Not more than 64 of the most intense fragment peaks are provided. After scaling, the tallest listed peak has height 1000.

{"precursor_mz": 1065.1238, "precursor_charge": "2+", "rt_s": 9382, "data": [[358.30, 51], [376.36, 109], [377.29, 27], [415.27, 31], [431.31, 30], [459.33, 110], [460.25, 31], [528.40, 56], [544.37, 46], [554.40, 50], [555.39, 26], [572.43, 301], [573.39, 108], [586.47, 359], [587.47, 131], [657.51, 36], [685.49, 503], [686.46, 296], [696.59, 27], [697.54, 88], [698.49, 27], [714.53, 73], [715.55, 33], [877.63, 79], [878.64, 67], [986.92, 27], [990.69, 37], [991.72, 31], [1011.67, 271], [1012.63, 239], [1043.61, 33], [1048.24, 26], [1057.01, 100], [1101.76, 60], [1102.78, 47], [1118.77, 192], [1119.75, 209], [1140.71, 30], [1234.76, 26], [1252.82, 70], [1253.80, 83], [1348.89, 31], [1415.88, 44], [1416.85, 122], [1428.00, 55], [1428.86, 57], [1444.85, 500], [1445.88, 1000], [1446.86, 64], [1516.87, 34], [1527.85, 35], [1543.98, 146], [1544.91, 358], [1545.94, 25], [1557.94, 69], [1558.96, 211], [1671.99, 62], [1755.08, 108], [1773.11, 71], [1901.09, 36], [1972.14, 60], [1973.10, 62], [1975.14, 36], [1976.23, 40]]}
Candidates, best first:
- [+229.1629]-QTLLPNDQLYQPLK[+229.1629] | 99%
Mods: a TMT 6/10/11-plex tag on the N-terminus and a TMT 6/10/11-plex tag on K14; Theoretical neutral mass: 2128.2298 Da; Precursor mass error: +1.5 ppm; Share of listed intensity explained: 56%; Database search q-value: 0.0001; Protein match: T-cell surface glycoprotein CD3 gamma chain (CD3G, P09693); Species: Homo sapiens; Stretches of unproven order: Q1-T2, P5-D7, P12-L13
Peak identities: 685.49 (b4+), 1444.85 (y10+), 586.47 (y3+), 572.43 (b3+), 686.46 (b4+ 13C), 1011.67 (b7+), 1118.77 (y7+), 1543.98 (b11+), 587.47 (y3+ 13C), 459.33 (b2+), 376.36 (y1+), 573.39 (b3+ 13C), 1755.08 (y13-NH3+), 1057.01 (prec-NH3++), 697.54 (y4-NH3+), 877.63 (y5+), 714.53 (y4+), 1252.82 (b9+), 1557.94 (y11+), 1101.76 (y7-NH3+), 554.40 (b3-H2O+), 1102.78 (y7-NH3+ 13C), 544.37 (a3+), 1415.88 (b10+), 990.69 (y6+), 657.51 (a4+), 715.55 (y4+ 13C), 460.25 (b2+ 13C), 431.31 (a2+), 377.29 (y1+ 13C), 696.59 (y4-H2O+), 698.49 (y4-NH3+ 13C), 1234.76 (b9-H2O+)

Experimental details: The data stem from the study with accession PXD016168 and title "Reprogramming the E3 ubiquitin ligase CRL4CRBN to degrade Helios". The biological source of the sample is Homo sapiens. Recorded for this sample: run type: fraction series; strain: Jurkat; material: cells; health: T-cell acute lymphoblastic leukemia cell line; time: 4 hours; tmt channels: vehicle (DMSO) x3, ALV1 1 µM, ALV2 1 µM; fraction: 14. The digest was prepared with trypsin. MS2 spectra: CID, acquired on Orbitrap Fusion Lumos. Fragment masses are of low resolution, good to about 0.5 m/z.